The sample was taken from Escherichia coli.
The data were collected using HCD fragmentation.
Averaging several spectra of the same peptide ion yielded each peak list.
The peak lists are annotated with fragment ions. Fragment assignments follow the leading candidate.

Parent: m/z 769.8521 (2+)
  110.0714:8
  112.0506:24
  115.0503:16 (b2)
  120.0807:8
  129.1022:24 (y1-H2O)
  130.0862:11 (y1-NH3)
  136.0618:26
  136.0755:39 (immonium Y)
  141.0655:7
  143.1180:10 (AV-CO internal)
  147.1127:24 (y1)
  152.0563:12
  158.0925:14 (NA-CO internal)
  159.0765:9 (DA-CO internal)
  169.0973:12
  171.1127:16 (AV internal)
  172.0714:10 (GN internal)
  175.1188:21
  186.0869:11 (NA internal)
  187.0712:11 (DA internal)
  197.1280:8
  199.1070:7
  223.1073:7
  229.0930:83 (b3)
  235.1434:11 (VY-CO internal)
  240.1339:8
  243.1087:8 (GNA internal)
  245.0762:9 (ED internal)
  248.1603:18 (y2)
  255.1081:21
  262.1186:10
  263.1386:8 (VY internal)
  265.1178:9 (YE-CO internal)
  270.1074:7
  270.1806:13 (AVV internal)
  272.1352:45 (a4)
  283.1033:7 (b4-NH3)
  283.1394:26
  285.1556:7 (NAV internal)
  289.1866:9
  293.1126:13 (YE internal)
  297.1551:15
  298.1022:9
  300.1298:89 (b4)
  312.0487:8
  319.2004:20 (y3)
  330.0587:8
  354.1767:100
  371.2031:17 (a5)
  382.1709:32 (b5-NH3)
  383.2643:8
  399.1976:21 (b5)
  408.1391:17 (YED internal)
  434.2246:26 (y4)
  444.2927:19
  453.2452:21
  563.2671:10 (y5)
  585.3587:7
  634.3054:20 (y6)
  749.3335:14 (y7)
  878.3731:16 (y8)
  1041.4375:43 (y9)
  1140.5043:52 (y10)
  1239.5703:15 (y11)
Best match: GGNAVVYEDAEDATK
Assignment confidence: secure, 99%
Other candidates: none
Modified residues: none
Residues whose order the peaks leave open: none